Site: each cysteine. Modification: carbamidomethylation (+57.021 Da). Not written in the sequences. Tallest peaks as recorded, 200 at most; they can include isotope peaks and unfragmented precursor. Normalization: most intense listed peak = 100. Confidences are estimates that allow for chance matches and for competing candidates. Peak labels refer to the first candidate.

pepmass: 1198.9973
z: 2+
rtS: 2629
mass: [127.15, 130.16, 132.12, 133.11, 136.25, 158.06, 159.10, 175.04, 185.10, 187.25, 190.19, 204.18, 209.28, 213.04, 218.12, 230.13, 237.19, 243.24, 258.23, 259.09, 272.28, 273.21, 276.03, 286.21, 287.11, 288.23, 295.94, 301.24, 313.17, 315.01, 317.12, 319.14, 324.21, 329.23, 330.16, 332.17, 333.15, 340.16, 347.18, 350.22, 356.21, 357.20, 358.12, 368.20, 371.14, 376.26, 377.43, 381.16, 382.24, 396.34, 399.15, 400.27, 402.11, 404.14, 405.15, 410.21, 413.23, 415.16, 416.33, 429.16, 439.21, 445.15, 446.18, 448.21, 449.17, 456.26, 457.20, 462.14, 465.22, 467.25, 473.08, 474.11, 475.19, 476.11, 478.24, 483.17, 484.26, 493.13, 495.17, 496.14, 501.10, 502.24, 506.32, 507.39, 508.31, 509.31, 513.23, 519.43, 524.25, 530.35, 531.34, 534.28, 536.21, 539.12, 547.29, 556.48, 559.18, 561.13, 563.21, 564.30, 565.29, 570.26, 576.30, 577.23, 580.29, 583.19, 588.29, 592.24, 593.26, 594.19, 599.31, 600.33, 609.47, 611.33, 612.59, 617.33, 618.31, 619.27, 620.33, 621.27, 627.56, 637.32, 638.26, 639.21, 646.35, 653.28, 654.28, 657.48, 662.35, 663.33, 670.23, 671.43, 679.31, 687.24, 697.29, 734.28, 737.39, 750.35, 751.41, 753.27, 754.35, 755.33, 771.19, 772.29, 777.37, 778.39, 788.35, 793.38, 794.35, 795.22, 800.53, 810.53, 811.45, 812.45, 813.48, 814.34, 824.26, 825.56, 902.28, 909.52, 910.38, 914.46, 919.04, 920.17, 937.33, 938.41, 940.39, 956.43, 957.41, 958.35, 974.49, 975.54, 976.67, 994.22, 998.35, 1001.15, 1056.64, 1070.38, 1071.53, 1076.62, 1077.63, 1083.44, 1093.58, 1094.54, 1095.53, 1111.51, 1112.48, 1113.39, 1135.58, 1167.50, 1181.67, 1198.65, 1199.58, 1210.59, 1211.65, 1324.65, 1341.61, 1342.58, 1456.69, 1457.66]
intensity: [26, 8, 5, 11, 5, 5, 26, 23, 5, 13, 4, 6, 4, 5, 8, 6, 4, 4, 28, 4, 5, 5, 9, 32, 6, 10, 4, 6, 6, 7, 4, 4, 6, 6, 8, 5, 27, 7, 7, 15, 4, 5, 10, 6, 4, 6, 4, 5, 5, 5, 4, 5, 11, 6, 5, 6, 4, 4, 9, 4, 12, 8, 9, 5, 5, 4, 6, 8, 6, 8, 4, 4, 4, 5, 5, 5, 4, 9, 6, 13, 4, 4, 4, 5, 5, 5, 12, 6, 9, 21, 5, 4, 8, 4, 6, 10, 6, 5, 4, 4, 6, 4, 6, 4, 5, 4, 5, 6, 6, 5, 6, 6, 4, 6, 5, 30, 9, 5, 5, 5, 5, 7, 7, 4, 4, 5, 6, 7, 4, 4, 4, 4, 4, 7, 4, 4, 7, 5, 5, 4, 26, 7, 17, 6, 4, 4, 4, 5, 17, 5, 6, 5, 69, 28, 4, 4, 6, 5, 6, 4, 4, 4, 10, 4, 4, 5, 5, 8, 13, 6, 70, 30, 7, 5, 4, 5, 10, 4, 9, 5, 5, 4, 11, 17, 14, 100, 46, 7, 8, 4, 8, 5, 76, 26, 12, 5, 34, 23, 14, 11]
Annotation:
158.06  y(1)-17
159.10  imm. W
175.04  y(1)
258.23  a(2)
286.21  b(2)
288.23  y(2)
416.33  y(3)
446.18  b(3)
513.23  y(4)-17
530.35  y(4)
531.34  y(4) M+1
556.48  y(9)^2
561.13  b(4)
599.31  y(5)-18
617.33  y(5)
737.39  y(6)-17
754.35  y(6)
755.33  y(6) M+1
793.38  y(7)-18
794.35  y(7)-17
795.22  y(7)-17 M+1
811.45  y(7)
812.45  y(7) M+1
919.04  y(15)^2
956.43  y(8)-18
957.41  y(8)-17
958.35  y(8)-17 M+1
974.49  y(8)
975.54  y(8) M+1
1056.64  y(17)^2
1093.58  y(9)-18
1094.54  y(9)-17
1095.53  y(9)-17 M+1
1111.51  y(9)
1112.48  y(9) M+1
1210.59  y(10)
1211.65  y(10) M+1
1324.65  y(11)-17
1341.61  y(11)
1342.58  y(11) M+1
1456.69  y(12)
1457.66  y(12) M+1
Possible identities:
1. VWCDGCYDMVHYGHSNQLR | high, 99%
Elemental formula: C102H145N31O31S3; Mass error: -3.5 ppm; Share of listed intensity explained: 46%; Bond coverage: 15 of 18; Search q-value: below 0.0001; Species: Homo sapiens; Measured neutral mass: 2395.980 Da; Stretches of unproven order: V1-W2, G5-Y7

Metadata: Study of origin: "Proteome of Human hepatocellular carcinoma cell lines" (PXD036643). Material from Homo sapiens was analysed. Sample conditions: run type: fraction series; strain: HCCLM3; material: cultured cells; health: hepatocellular carcinoma; medium: DMEM with 10% fetal bovine serum; extract: whole-cell lysate tryptic peptides, high-pH reversed-phase fractionated; fraction: 4. Proteins were proteolysed with trypsin. Note that the data were acquired on Q Exactive HF with HCD fragmentation. Fragment m/z values are accurate only to about 0.5.